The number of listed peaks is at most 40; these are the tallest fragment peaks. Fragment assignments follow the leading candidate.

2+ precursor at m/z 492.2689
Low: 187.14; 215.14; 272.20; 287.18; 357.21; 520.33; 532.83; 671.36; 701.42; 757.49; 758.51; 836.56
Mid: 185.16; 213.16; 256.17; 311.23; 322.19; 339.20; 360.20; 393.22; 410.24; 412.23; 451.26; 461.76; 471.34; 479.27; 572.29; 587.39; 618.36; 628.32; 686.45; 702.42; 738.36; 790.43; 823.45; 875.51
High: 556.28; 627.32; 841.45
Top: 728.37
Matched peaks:
y2 +FR	322.19
y3 +A	393.22
y4 +Y	556.28
y5 +A	627.32
y6 +T	728.37
y7 +L	841.45
b2 +(+43.01)-VL	256.17
b3 +T	357.21
y7-H2O	823.45
y7-H2O++	412.23
b3-H2O	339.20
b4-H2O	410.24
internal LT-CO	187.14
internal LT	215.14
Proposed sequence: (+43.01)-VLTAYAFR - 0.99
Modified residues: carbamylation on the N-terminus
Theoretical neutral mass: 982.5236 Da
Backbone bonds with an ion: 6 of 7
Observed mass: 982.523 Da
Order taken from the database: F7-R8

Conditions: The sample was prepared from Homo sapiens. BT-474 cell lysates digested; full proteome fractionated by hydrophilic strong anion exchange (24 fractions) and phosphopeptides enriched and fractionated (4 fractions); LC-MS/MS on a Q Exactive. Protein digestion was performed with trypsin. The data were collected using HCD fragmentation.